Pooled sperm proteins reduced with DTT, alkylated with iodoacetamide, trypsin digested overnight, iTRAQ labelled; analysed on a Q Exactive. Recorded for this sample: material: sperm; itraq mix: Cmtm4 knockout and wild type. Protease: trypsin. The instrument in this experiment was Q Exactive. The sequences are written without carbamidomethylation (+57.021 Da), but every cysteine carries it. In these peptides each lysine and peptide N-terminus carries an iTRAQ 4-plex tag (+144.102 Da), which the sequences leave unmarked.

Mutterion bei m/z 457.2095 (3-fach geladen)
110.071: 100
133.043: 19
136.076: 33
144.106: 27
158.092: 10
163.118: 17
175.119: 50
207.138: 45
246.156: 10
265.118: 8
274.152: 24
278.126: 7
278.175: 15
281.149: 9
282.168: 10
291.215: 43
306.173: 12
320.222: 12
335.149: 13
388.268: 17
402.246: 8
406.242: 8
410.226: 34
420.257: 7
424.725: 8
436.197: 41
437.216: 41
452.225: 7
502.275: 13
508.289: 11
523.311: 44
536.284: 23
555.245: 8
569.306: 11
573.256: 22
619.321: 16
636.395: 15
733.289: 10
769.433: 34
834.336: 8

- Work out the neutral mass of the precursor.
  M = (m/z − 1.00728) × 3 = 1368.607 Da.

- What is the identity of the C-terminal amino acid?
  Arginine [R].

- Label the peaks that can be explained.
  175.119: y1+; 335.149: y2+; 436.197: y3+; 573.256: y4+; 733.289: y5+; 834.336: y6+; 274.152: b1+; 437.216: b2+; 536.284: b3+; 158.092: y1-NH3+; 555.245: y4-H2O+; 278.126: y4-H2O++; 619.321: b4-H2O+; 246.156: a1+; 508.289: a3+; 110.071: H immonium; 133.043: C(cam) immonium; 136.076: Y immonium

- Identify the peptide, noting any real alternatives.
  EYVTCHTCR
Est. probability: 0.99
Other possibilities: -

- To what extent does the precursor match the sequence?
  Error +2.2 ppm vs. calculated m/z 457.2085.

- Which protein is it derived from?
  Eukaryotic translation initiation factor 2 subunit 2 (Eif2s2, Q99L45), residues 275 to 283.

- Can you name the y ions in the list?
  y1, y2, y3, y4, y5 and y6.

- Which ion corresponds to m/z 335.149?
  The ion observed at m/z 335.149 is y2+. It represents the last 2 residues (CR), charge 1+.